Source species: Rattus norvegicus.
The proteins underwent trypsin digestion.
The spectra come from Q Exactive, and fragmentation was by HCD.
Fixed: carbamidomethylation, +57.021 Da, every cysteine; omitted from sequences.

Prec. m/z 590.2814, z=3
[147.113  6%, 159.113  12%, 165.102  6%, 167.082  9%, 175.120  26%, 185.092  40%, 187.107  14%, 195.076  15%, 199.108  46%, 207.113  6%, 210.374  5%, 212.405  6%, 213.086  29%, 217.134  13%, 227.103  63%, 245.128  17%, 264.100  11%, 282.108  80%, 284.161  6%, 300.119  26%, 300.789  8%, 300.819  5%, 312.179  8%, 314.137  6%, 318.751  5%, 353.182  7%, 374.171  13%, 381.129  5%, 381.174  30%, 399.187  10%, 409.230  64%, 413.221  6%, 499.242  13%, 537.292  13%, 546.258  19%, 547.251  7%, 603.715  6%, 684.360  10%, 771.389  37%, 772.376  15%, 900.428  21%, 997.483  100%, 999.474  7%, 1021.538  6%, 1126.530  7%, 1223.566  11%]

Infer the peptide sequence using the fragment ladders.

Precursor: m/z 590.2814; charge: 3+; neutral mass: 1767.822 Da.

Beginning at water plus a proton (19.018), read the y ions from the C-terminus:
y1 175.120: +156.102 = R
y2 312.179: +137.059 = H
y3 409.230: +97.051 = P
y4 537.292: +128.062 = Q
y5 684.360: +147.068 = F
y6 771.389: +87.029 = S
y7 900.428: +129.039 = E
y8 997.483: +97.055 = P
y9 1126.530: +129.047 = E
y10 1223.566: +97.036 = P
Delta mass, final y ion to intact peptide (MH+): 545.26 = a gap, not read here

The b-ion series, read from the N-terminus, with a start of 1.007 (one proton):
b2 213.086: +212.079 = a gap consistent with D + P
b3 300.119: +87.033 = S
b4 399.187: +99.068 = V
b5 546.258: +147.071 = F

Partial sequence: <gap 212.079>SVFPEPESFQPHR.

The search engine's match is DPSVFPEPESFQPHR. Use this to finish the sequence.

DP accounts for the 212.079 gap (calc. 212.080).
Total: 1767.822 Da calculated, 1767.822 Da from the precursor.

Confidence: 99%
What each peak is:
175.12  y1+
312.18  y2+
409.23  y3+
537.29  y4+
684.36  y5+
771.39  y6+
900.43  y7+
997.48  y8+
499.24  y8++
1126.53  y9+
1223.57  y10+
213.09  b2+
300.12  b3+
399.19  b4+
546.26  b5+
195.08  b2-H2O+
282.11  b3-H2O+
381.17  b4-H2O+
185.09  a2+
159.11  internal SV-CO
187.11  internal SV
199.11  internal PE-CO
217.13  internal FP-CO
227.10  internal PE
245.13  internal FP
284.16  internal PSV
314.14  internal PES
374.17  internal FPE